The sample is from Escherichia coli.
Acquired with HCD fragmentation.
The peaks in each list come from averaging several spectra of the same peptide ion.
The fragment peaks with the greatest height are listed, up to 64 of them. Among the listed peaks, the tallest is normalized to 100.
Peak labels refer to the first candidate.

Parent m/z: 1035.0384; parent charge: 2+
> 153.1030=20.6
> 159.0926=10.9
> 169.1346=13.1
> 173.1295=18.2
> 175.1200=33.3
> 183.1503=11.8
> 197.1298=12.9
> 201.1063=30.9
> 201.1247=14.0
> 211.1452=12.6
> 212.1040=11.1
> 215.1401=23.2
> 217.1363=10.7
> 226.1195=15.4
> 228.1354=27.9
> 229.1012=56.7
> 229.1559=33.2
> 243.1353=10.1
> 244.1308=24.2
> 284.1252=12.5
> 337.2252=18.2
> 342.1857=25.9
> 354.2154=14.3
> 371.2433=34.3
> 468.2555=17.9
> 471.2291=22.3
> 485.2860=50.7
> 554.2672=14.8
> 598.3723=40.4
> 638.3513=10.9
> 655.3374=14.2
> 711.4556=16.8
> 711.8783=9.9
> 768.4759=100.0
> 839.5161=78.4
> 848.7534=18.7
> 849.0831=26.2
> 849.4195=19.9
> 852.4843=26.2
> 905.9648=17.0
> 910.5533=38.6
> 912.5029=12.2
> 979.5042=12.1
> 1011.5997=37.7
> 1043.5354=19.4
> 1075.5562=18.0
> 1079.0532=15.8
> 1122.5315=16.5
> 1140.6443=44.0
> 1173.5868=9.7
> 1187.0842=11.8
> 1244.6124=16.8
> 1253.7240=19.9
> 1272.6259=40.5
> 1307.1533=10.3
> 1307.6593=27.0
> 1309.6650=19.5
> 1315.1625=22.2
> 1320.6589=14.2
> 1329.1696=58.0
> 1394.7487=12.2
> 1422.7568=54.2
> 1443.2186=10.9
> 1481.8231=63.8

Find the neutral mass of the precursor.
Taking the proton mass 1.00728 off the m/z and then multiplying by 2 gives 2068.062 Da.

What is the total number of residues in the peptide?
20 residues in total.

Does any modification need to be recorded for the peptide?
Yes, the peptide bears oxidation on M8.

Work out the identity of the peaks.
* 175.1200 = y1
* 226.1195 = internal TAA-H2O
* 244.1308 = internal TAA
* 354.2154 = y3-NH3
* 371.2433 = y3
* 468.2555 = y4-NH3
* 485.2860 = y4
* 598.3723 = y5
* 711.4556 = y6
* 768.4759 = y7
* 839.5161 = y8
* 910.5533 = y9
* 1011.5997 = y10
* 1140.6443 = y11
* 1253.7240 = y12

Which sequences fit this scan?
ASENGLPM[+15.9949]IETAAGLLNPVR (confidence 99%)

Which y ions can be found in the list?
y1, y3, y4, y5, y6, y7, y8, y9, y10, y11 and y12.

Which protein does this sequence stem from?
Chaperone protein HscA (hscA, P0A6Z1), residues 109 to 128.

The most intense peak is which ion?
m/z 768.4759 is due to y7, that is, the last 7 residues (GLLNPVR), charge 1+.

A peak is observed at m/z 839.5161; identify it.
Peak m/z 839.5161 -> y8: the last 8 residues (AGLLNPVR), charge 1+.